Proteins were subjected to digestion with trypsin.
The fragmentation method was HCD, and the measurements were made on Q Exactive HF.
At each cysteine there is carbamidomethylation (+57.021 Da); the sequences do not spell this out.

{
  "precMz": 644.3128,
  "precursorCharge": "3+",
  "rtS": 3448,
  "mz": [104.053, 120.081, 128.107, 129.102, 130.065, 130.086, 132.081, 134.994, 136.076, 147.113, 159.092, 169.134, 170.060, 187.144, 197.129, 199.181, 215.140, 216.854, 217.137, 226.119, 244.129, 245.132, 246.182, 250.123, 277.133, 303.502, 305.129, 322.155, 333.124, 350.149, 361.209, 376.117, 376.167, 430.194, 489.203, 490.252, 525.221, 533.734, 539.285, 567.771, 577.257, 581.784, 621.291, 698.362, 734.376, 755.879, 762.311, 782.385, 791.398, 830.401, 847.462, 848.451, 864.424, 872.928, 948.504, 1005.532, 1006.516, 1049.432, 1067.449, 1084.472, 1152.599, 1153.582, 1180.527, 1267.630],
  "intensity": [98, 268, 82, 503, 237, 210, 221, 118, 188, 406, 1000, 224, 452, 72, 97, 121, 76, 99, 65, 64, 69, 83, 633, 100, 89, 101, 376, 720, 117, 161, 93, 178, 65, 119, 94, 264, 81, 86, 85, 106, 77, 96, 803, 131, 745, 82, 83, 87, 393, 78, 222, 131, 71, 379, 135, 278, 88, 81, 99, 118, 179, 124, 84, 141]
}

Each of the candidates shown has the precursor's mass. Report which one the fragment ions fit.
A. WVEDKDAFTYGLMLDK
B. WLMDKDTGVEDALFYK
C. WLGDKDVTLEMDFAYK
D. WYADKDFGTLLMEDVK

D, sequence WYADKDFGTLLMEDVK.

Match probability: 99%
Matched peaks: 104.053 imm. M, 120.081 imm. F, 129.102 y1-H2O, 130.086 y1-NH3, 136.076 imm. Y, 147.113 y1, 159.092 imm. W, 187.144 internal TL-CO, 197.129 internal TL-H2O, 215.140 internal TL, 217.137 internal LM-CO, 244.129 internal DK, 245.132 internal LM, 246.182 y2, 322.155 a2, 350.149 b2, 361.209 y3, 376.117 internal MED, 430.194 internal ADKD, 489.203 internal LMED, 490.252 y4, 533.734 b9-H2O 2+, 621.291 y5, 698.362 y12 2+, 734.376 y6, 755.879 y13 2+, 762.311 b6-NH3, 782.385 y14-H2O 2+, 791.398 y14 2+, 847.462 y7, 864.424 y15-NH3 2+, 872.928 y15 2+, 948.504 y8, 1005.532 y9, 1067.449 b9-NH3, 1084.472 b9, 1152.599 y10, 1180.527 b10-NH3, 1267.630 y11